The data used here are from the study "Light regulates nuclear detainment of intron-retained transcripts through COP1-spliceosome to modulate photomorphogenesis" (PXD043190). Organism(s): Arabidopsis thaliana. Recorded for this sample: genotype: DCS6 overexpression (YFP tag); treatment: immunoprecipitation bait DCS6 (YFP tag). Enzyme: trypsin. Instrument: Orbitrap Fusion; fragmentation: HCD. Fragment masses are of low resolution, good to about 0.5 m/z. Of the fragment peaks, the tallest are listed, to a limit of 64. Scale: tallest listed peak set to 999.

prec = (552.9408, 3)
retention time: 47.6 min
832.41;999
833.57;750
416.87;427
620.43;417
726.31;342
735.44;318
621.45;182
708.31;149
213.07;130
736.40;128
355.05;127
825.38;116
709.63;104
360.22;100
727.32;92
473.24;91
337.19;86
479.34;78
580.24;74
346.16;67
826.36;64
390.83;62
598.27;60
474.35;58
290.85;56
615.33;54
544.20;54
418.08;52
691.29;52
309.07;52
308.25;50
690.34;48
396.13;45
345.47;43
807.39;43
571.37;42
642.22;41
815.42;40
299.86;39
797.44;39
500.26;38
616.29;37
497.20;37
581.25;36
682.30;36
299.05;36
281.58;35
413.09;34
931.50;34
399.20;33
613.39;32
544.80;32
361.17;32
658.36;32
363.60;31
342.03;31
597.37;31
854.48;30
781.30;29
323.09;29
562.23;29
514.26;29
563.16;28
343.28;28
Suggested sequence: GNHSTTQVPDFLNAR
Probability: 0.99
Formula: C70H109N23O24
Calculated monoisotopic mass: 1655.8016 Da
Matched intensity: 60%
Bond coverage: 10 of 14
Observed mass: 1655.801 Da
Order not fixed by the main ion series: G1-H3, N13-R15
Marked peaks: y3 360.22; y4 473.24; y5 620.43; y6 735.44; y7 832.41; y7++ 416.87; y8 931.50; b3 309.07; b4 396.13; b5 497.20; b6 598.27; b7 726.31; b8 825.38; b6-H2O 580.24; b7-H2O 708.31; b8-H2O 807.39; b7-H2O++ or b7-NH3++ 355.05; y3 isotope 361.17; y5 isotope 621.45; b7 isotope 727.32; y6 isotope 736.40; b8 isotope 826.36